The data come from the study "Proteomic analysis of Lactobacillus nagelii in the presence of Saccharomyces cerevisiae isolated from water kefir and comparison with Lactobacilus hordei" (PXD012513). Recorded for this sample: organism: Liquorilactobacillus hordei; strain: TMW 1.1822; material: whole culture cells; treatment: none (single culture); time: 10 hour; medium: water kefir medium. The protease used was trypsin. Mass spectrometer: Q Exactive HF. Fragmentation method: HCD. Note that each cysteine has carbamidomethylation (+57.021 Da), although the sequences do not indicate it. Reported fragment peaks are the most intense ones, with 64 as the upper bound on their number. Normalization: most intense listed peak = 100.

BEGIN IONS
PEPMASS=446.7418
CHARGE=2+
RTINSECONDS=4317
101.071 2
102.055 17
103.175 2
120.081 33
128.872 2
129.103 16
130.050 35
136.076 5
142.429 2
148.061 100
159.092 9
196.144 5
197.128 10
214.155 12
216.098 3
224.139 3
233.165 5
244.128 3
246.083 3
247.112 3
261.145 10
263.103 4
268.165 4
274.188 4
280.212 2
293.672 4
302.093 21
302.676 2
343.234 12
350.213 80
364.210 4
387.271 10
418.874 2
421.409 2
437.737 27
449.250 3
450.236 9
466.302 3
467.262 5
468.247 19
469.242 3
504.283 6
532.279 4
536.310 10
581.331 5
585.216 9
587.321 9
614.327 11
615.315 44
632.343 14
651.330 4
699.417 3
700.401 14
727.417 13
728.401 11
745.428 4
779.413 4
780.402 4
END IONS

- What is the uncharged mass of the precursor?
  891.469 Da [(m/z − 1.00728) × 2].

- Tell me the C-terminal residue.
  That is glutamate (E).

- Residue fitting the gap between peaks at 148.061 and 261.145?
  Peak-to-peak difference 113.084; matches leucine or isoleucine (L/I), residue mass 113.084.

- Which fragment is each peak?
  148.061 (y1); 261.145 (y2); 651.330 (y5); 632.343 (b5); 745.428 (b6); 130.050 (y1-H2O); 224.139 (b2-H2O); 467.262 (b4-H2O); 468.247 (b4-NH3); 614.327 (b5-H2O); 615.315 (b5-NH3); 727.417 (b6-H2O); 728.401 (b6-NH3); 364.210 (b6-H2O^2); 101.071 (a1); 214.155 (a2); 437.737 (precursor-H2O^2); 244.128 (int(KD)); 263.103 (int(DF)); 504.283 (int(LKDF)); 102.055 (immonium E); 120.081 (immonium F)

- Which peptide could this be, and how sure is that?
  - QLKDFLE (prob. 85%)